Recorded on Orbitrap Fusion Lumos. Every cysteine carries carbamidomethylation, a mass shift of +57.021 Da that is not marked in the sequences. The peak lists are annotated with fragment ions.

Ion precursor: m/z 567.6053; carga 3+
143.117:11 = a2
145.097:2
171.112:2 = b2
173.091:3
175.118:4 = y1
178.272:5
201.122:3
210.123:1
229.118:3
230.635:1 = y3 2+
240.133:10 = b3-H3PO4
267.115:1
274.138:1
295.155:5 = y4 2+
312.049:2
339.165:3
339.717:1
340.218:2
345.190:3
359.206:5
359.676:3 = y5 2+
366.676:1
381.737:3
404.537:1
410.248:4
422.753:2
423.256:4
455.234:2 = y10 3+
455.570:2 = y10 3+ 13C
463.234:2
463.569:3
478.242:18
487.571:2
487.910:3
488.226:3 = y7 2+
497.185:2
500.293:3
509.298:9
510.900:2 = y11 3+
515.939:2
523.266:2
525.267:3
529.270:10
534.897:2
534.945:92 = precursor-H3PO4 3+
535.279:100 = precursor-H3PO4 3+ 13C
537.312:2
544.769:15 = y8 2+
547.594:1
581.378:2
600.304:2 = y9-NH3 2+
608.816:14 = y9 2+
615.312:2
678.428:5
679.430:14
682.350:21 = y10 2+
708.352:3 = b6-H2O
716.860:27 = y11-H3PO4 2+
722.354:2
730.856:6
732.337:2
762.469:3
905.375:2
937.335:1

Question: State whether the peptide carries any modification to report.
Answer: The answer is yes: phosphorylation on S3.

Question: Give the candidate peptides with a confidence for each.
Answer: GIS(ph)FKLQEEERER - 0.99